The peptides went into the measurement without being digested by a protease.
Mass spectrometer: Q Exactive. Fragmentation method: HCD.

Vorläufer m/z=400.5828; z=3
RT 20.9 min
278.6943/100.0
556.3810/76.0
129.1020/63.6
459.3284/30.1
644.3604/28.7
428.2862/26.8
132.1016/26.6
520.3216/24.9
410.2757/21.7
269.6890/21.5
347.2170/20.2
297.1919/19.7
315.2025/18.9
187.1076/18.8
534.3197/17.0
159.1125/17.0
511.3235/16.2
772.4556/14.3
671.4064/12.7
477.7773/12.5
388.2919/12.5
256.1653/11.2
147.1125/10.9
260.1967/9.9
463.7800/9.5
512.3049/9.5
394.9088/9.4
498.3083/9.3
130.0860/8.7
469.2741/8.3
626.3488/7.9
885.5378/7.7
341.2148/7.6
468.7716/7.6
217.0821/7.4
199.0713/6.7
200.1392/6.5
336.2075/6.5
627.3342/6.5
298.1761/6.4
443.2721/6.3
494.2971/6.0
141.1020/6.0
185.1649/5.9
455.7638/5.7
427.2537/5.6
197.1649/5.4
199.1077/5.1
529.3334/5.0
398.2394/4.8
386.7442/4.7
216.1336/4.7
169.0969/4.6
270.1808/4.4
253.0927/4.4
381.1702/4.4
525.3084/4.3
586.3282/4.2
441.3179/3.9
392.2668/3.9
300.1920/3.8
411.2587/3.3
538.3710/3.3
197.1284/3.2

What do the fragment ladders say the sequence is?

The precursor ion at m/z 400.5828 carries charge 3+, so its neutral mass is 1198.727 Da.

y ladder as read from the C-terminus, with water plus a proton (19.018) as the base:
y1 147.1125: +128.0947 = K
y2 260.1967: +113.0842 = L/I
y3 388.2919: +128.0952 = K
y4 459.3284: +71.0365 = A
y5 556.3810: +97.0526 = P
y6 671.4064: +115.0254 = D
y7 772.4556: +101.0492 = T
y8 885.5378: +113.0822 = L/I
Spacing between the final y ion and MH+: 314.20 = unidentified residues

The b series is read from the N-terminus and starts from a proton (1.007):
b2 216.1336: +215.1263 = possibly K + S
b3 315.2025: +99.0689 = V
b4 428.2862: +113.0837 = L/I
b5 529.3334: +101.0472 = T
b6 644.3604: +115.0270 = D

The steps fix [215.1263 Da]VLTDPAKLK, where a mass stands for residues that they leave open. L stands for leucine or isoleucine, which have the same mass.

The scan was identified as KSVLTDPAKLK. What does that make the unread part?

KS weighs 215.127, for the gap of 215.1263.
Peptide mass: 1198.729 Da (calculated).

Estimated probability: 99%
Assigned peaks:
y1-H2O: 129.1020
y1-NH3: 130.0860
internal-PA-CO: 141.1020
y1: 147.1125
internal-SV-CO: 159.1125
internal-PA: 169.0969
internal-SV: 187.1076
internal-TD-H2O: 199.0713
b2-NH3: 199.1077
internal-AK: 200.1392
b2: 216.1336
internal-TD: 217.0821
b5-H2O++: 256.1653
y2: 260.1967
y5-NH3++: 270.1808
y5++: 278.6943
b3-H2O: 297.1919
b3-NH3: 298.1761
internal-SVL: 300.1920
b3: 315.2025
y6++: 336.2075
y3: 388.2919
parent-NH3+++: 394.9088
b4-H2O: 410.2757
b4-NH3: 411.2587
b4: 428.2862
y4-H2O: 441.3179
y8++: 443.2721
y4: 459.3284
b5-H2O: 511.3235
b5-NH3: 512.3049
b5: 529.3334
y5: 556.3810
b6-H2O: 626.3488
b6-NH3: 627.3342
b6: 644.3604
y6: 671.4064
y7: 772.4556
y8: 885.5378